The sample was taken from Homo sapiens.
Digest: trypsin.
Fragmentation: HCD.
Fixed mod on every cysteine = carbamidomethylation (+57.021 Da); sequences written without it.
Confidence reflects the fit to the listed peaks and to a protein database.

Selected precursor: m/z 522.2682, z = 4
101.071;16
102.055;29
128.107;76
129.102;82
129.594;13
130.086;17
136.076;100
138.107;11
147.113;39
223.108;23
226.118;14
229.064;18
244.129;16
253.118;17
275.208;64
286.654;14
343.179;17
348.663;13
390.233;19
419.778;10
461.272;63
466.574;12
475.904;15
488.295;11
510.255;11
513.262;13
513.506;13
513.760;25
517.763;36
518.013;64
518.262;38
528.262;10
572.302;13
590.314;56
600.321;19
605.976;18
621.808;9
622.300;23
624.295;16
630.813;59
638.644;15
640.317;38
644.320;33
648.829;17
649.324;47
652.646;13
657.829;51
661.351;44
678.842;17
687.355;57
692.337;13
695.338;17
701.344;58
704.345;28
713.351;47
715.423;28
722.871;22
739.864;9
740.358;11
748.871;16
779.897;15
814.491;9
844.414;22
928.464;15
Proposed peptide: [Acetyl]-LDKENAIDRAEQAEADKK
Estimated confidence: 50%
Not ruled out: [Acetyl]-LDKENALDRAEQAEADKK (confidence 50%)
Precursor neutral mass: 2085.044 Da
Assigned peaks for the first candidate: imm(Q) = 101.071 | imm(E) = 102.055 | a1 = 128.107 | y1-H2O = 129.102 | y2-NH3 2+ = 129.594 | y1-NH3 = 130.086 | y2 2+ = 138.107 | y1 = 147.113 | int(DK) = 244.129 | b2-H2O = 253.118 | y2 = 275.208 | y5-H2O 2+ = 286.654 | b6-NH3 2+ = 348.663 | y3 = 390.233 | y4 = 461.272 | b12 3+ = 475.904 | b4-H2O = 510.255 | precursor-H2O 4+ = 517.763 | precursor-NH3 4+ = 518.013 | precursor-NH3 4+ M+1 = 518.262 | b4 = 528.262 | y5-H2O = 572.302 | y5 = 590.314 | y16 3+ = 605.976 | y11-H2O 2+ = 621.808 | y11-NH3 2+ = 622.300 | b5-H2O = 624.295 | y11 2+ = 630.813 | b11-H2O 2+ = 640.317 | y17 3+ = 644.320 | b11 2+ = 649.324 | y6 = 661.351 | y12-NH3 2+ = 678.842 | y12 2+ = 687.355 | b6-H2O = 695.338 | b12-H2O 2+ = 704.345 | b6 = 713.351 | y13 2+ = 722.871 | b13-H2O 2+ = 739.864 | b13-NH3 2+ = 740.358 | b13 2+ = 748.871 | y14 2+ = 779.897 | y15 2+ = 844.414